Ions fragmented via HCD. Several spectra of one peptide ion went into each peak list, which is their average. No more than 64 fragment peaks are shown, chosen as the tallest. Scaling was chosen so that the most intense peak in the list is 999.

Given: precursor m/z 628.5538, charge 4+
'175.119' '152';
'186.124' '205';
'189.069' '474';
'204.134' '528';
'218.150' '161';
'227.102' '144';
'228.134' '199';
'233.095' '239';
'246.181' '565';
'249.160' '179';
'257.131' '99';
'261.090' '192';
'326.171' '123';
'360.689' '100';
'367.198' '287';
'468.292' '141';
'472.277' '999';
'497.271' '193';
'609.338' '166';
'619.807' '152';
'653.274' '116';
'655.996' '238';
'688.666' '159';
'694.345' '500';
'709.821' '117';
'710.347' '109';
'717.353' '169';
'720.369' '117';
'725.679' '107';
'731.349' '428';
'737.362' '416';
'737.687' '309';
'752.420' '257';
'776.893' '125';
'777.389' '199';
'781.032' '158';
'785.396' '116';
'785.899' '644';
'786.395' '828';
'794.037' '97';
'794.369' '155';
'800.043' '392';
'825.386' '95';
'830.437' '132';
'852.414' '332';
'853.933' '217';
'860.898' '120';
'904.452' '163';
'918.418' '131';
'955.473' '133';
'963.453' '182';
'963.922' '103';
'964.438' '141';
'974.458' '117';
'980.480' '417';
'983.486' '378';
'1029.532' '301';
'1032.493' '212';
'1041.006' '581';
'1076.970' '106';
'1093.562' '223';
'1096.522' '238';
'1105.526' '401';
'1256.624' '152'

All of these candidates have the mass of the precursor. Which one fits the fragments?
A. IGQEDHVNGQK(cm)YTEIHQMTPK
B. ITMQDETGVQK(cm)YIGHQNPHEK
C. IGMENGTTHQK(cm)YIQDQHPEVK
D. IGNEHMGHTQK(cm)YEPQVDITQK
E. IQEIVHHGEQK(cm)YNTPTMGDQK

Option C. The matched b and y ions number 4 for A, 1 for B, 16 for C, 3 for D and 1 for E.

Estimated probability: 99%
What each peak is: 246.18 y2, 472.28 y4, 609.34 y5, 852.41 y7, 980.48 y8, 1093.56 y9, 1256.62 y10, 785.90 y12(2+), 955.47 y15(2+), 1041.01 y17(2+), 694.35 y17(3+), 1105.53 y18(2+), 737.36 y18(3+), 781.03 y19(3+), 800.04 y20(3+), 709.82 b12(2+), 720.37 y6-NH3, 360.69 y6-NH3(2+), 963.45 y8-NH3, 619.81 y10-H2O(2+), 776.89 y12-H2O(2+), 777.39 y12-NH3(2+), 1032.49 y17-NH3(2+), 1096.52 y18-H2O(2+), 189.07 internal-GM, 227.10 internal-PE, 233.10 internal-ME-CO, 261.09 internal-ME, 326.17 internal-PEV, 737.69 y18(3+) iso1, 786.40 y12(2+) iso1